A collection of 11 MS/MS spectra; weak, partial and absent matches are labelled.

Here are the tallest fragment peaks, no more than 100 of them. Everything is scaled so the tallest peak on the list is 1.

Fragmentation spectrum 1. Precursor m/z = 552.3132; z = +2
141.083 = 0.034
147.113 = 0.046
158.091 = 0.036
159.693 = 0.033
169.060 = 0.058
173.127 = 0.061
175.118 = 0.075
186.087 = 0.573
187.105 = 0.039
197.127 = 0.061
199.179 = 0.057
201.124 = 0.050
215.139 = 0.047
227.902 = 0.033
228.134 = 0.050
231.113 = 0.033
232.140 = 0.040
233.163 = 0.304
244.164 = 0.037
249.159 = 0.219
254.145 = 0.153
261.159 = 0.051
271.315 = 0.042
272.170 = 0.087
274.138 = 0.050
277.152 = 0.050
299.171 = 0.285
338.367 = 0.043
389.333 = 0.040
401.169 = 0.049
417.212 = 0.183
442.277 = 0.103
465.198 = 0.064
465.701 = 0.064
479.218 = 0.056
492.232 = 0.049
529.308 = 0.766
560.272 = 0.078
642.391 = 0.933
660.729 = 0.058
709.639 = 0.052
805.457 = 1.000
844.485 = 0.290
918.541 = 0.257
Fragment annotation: 175.12: y1; 272.17: y2; 442.28: y4; 529.31: y5; 642.39: y6; 805.46: y7; 918.54: y8; 186.09: b2; 299.17: b3; 169.06: b2-NH3; 158.09: a2; 173.13: int(IS-CO); 201.12: int(IS); 228.13: int(NL); 249.16: int(LY-CO); 277.15: int(LY)
Proposed sequence: ANLYISGLPR
Certainty: very high, 99%
Not ruled out: none close
Molecular formula: C50H82N14O14 | Cleavages seen: 7 of 9 | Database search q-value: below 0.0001 | Residues the ladder does not order: A1-N2, G7-L8

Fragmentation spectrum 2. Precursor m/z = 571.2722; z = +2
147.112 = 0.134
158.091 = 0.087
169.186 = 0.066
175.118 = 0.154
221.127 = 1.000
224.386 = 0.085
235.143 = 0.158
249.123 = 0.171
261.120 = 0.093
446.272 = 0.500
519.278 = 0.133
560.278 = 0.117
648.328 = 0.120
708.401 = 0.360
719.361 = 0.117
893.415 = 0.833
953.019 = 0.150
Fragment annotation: 147.11: y1; 519.28: y5; 648.33: y6; 719.36: y7; 893.42: y9; 249.12: b2; 221.13: a2
Proposed sequence: TFSSAEGTVDK
Certainty: very high, 99%
Not ruled out: none close
Molecular formula: C48H76N12O20 | Cleavages seen: 5 of 10 | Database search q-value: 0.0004 | Residues the ladder does not order: T1-F2, G7-D10

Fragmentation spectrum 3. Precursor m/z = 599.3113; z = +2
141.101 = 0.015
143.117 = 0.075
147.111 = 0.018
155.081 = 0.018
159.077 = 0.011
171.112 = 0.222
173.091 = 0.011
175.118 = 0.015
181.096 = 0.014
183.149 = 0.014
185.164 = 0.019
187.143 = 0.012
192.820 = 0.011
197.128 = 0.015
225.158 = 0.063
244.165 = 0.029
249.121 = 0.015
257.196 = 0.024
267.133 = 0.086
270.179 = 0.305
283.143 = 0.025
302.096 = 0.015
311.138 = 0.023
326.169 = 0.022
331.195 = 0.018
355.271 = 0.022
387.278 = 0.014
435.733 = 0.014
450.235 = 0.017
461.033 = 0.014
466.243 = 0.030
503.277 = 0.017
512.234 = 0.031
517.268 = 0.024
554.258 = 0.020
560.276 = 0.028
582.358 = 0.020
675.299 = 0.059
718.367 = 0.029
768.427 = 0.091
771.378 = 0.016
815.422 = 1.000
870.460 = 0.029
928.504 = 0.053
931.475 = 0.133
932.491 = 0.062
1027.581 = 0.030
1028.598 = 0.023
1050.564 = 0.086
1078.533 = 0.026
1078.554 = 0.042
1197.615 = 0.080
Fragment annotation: 267.13: y2; 257.20: b2; 582.36: b5; 768.43: b7; 931.48: b8; 466.24: b8^2+; 1078.55: b9; 249.12: y2-H2O; 1197.62: p
Proposed sequence: KKPLDGEYFT
Certainty: moderate, 75%
Not ruled out: none close

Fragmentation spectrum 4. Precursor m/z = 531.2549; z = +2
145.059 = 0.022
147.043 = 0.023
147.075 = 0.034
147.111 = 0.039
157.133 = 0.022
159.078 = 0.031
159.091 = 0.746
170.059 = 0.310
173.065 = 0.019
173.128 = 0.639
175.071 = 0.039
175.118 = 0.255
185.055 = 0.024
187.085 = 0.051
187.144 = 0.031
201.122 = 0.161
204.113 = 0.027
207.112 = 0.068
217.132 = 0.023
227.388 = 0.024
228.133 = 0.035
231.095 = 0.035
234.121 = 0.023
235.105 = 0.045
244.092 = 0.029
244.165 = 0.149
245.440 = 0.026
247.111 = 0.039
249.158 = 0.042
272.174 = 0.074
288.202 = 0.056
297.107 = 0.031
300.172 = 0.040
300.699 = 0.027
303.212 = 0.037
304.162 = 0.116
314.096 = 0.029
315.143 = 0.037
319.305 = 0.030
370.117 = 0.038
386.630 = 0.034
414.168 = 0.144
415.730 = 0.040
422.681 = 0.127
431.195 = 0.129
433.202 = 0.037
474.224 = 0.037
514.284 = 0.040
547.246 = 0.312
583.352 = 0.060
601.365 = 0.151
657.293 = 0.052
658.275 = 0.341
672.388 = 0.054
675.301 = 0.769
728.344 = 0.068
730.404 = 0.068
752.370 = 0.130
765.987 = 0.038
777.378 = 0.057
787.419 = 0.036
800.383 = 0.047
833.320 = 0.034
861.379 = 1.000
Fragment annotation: 175.12: y1; 304.16: y2; 433.20: y3; 547.25: y4; 675.30: y5; 861.38: y6; 431.20: y6^2+; 201.12: b2; 657.29: y5-H2O; 658.28: y5-NH3; 422.68: y6-NH3^2+; 173.13: a2; 244.09: int(NE); 315.14: int(WQ); 159.09: imm. W
Proposed sequence: SLWQNEER
Certainty: very high, 99%
Not ruled out: none close
Molecular formula: C45H68N14O16 | Cleavages seen: 6 of 7 | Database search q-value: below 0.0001 | Residues the ladder does not order: S1-L2

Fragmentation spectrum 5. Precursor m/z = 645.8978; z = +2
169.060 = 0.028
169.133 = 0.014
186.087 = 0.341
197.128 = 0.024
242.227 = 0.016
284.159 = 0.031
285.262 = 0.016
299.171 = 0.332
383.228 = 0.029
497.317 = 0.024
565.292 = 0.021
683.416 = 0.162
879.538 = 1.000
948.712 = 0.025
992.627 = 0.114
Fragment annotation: 683.42: y6; 879.54: y8; 992.63: y9; 186.09: b2; 299.17: b3; 169.06: b2-NH3; 169.13: int(PV-CO); 197.13: int(PV)
Proposed sequence: GQILPVPNVVVR
Certainty: high, 90%
Not ruled out: none close
Molecular formula: C59H103N17O15 | Cleavages seen: 4 of 11 | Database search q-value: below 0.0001 | Residues the ladder does not order: G1-Q2, P5-V6, P7-R12

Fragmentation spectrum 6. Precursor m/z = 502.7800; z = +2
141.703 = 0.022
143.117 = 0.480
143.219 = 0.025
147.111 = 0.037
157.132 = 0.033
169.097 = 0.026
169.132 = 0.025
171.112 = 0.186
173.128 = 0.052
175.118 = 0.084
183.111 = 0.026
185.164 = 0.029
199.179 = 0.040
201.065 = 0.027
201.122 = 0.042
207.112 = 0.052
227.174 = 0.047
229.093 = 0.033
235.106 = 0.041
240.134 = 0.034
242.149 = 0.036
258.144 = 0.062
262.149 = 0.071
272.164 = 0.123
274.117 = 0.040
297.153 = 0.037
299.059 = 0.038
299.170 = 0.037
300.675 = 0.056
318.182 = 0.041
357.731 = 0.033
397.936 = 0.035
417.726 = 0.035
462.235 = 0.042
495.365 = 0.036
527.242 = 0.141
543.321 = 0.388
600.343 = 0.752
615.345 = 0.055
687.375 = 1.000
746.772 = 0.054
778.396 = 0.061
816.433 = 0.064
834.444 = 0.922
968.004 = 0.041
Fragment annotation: 543.32: y5; 272.16: y5^2+; 600.34: y6; 300.68: y6^2+; 687.38: y7; 834.44: y8; 417.73: y8^2+; 171.11: b2; 318.18: b3; 462.24: b5; 816.43: y8-H2O; 143.12: a2
Proposed sequence: IGFSGPKLEG
Certainty: high, 85%
Not ruled out: none close
Molecular formula: C46H73N11O14 | Cleavages seen: 4 of 9 | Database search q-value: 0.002 | Residues the ladder does not order: I1-G2, P6-G10

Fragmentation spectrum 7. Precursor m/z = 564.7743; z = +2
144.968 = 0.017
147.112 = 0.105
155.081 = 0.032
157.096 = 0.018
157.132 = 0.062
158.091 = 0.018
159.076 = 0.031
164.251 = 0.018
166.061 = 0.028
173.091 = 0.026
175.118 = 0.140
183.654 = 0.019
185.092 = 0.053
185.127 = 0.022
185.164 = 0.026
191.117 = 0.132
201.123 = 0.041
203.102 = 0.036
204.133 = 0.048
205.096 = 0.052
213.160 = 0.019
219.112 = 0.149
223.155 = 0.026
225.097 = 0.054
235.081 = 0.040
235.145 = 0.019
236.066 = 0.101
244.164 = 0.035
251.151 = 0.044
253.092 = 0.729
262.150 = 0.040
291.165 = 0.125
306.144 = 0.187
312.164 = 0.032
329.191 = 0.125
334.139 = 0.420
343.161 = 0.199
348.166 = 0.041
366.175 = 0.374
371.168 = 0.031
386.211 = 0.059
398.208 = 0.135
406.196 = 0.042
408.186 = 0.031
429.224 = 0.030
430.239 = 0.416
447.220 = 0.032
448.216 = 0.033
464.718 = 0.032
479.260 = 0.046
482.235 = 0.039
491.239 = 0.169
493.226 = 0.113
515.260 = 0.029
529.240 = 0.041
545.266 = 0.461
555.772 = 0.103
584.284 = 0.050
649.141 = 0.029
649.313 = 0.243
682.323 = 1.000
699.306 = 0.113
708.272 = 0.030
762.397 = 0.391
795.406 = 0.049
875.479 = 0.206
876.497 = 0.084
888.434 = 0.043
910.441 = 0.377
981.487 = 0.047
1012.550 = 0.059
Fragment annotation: 175.12: y1; 329.19: y3; 430.24: y4; 545.27: y5; 682.32: y6; 795.41: y7; 398.21: y7^2+; 910.44: y8; 491.24: y9^2+; 219.11: b2; 334.14: b3; 447.22: b4; 584.28: b5; 699.31: b6; 158.09: y1-NH3; 312.16: y3-NH3; 482.24: y9-H2O^2+; 191.12: a2; 306.14: a3; 555.77: p-H2O^2+; 155.08: int(PG); 223.16: int(LH-CO); 225.10: int(HD-CO); 251.15: int(LH); 253.09: int(HD); 366.18: int(DLH)
Proposed sequence: FADLHDTPGR
Certainty: very high, 99%
Not ruled out: none close
Molecular formula: C49H73N15O16 | Cleavages seen: 8 of 9 | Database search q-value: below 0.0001 | Residues the ladder does not order: P8-G9

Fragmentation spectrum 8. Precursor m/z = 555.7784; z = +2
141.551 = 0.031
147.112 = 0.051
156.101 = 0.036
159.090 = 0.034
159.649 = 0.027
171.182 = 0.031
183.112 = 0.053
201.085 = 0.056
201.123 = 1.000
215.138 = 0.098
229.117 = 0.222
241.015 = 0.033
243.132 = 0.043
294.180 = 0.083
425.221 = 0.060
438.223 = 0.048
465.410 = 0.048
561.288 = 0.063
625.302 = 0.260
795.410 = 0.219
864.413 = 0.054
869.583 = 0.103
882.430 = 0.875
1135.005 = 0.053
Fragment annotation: 147.11: y1; 294.18: y2; 425.22: y3; 625.30: y5; 795.41: y7; 882.43: y8; 229.12: b2; 864.41: y8-H2O; 201.12: a2; 201.09: int(AE)
Proposed sequence: DLSGIAEMFK
Certainty: very high, 99%
Not ruled out: none close
Molecular formula: C49H79N11O16S | Cleavages seen: 6 of 9 | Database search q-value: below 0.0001 | Residues the ladder does not order: D1-L2, G4-I5, A6-E7

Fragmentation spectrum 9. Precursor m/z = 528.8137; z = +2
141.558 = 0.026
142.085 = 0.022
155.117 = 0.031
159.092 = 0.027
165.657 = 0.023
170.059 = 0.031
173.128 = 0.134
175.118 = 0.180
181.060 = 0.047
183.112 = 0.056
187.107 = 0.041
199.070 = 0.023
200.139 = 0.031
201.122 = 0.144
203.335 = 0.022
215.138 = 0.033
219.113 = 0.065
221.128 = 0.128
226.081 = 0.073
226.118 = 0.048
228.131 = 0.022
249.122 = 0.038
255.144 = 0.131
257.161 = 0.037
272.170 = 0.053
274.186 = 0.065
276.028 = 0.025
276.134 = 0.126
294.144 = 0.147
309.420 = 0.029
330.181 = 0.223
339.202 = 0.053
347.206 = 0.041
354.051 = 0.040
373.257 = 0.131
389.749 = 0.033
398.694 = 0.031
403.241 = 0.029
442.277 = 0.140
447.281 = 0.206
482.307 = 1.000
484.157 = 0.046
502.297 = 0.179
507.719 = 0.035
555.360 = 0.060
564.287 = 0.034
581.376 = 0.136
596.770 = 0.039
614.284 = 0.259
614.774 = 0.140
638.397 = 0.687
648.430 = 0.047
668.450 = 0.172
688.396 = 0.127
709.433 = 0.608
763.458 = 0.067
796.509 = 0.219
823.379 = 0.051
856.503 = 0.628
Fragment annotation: 175.12: y1; 272.17: y2; 482.31: y4; 581.38: y5; 638.40: y6; 709.43: y7; 856.50: y8; 201.12: b2; 255.14: y2-NH3; 183.11: b2-H2O; 330.18: b3-H2O; 173.13: a2; 219.11: int(FA); 221.13: int(TF-CO); 249.12: int(TF); 276.13: int(FAG)
Proposed sequence: VTFAGVPIPR
Certainty: very high, 99%
Not ruled out: none close
Molecular formula: C50H81N13O12 | Cleavages seen: 7 of 9 | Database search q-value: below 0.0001 | Residues the ladder does not order: V1-T2, P7-I8

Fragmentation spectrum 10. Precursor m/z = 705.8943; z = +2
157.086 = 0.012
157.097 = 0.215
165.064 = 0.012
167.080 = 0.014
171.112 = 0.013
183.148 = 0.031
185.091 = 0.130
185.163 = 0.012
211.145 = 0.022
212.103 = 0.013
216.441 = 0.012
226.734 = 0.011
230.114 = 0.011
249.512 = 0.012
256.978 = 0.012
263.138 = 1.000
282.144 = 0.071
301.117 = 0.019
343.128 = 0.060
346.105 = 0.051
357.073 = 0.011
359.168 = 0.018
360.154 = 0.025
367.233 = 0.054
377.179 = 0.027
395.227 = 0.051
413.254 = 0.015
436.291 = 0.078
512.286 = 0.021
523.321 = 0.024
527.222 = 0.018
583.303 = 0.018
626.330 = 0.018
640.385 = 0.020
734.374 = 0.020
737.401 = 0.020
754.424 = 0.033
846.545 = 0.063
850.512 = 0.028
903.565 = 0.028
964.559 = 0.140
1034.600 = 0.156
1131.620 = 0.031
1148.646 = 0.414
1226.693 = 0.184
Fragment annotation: 263.14: y2; 377.18: y3; 1226.69: y11; 185.09: b2; 282.14: b3; 395.23: b4; 523.32: b5; 367.23: b7^2+; 846.55: b8; 903.57: b9; 1034.60: b10; 1148.65: b11; 359.17: y3-H2O; 360.15: y3-NH3; 167.08: b2-H2O; 1131.62: b11-NH3; 157.10: a2; 171.11: int(LG); 183.15: int(PI-CO); 211.15: int(PI); 212.10: int(NP); 436.29: int(PPIK); 512.29: int(PLLGM); 626.33: int(PLLGMN)
Proposed sequence: SPPIKPLLGMNPF
Certainty: very high, 99%
Not ruled out: none close
Molecular formula: C67H107N15O16S | Cleavages seen: 9 of 12 | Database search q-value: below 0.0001 | Residues the ladder does not order: S1-P2, P6-L7, P12-F13

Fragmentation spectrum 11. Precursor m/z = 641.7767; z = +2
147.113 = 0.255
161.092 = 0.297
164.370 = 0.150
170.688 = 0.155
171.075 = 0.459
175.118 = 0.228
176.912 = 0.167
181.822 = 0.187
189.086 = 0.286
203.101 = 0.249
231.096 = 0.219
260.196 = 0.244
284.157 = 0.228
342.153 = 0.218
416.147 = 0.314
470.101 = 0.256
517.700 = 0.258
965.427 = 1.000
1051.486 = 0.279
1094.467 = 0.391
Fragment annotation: 147.11: y1; 260.20: y2; 965.43: y8; 1094.47: y9; 189.09: b2; 171.08: b2-H2O; 161.09: a2; 203.10: int(TE-CO); 231.10: int(TE)
Proposed sequence: STEDQAM[Oxidation]EDIK
Certainty: moderate, 80%
Not ruled out: none close

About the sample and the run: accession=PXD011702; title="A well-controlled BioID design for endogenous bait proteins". Biological source: Homo sapiens. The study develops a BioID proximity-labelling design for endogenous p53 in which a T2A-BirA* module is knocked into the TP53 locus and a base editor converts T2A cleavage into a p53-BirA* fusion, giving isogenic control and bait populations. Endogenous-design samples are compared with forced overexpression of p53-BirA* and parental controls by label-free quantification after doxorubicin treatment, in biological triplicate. HCT116 cells, doxorubicin 1 µM and biotin 50 µM for 24 h, RIPA lysis, streptavidin bead enrichment of biotinylated proteins, on-bead trypsin digestion, label-free LC-MS/MS on Q Exactive (HCD). Enzymatic digestion was performed using trypsin. Source instrument: Q Exactive. Multiply charged fragments may be listed at their singly charged m/z, since the data were charge-deconvoluted.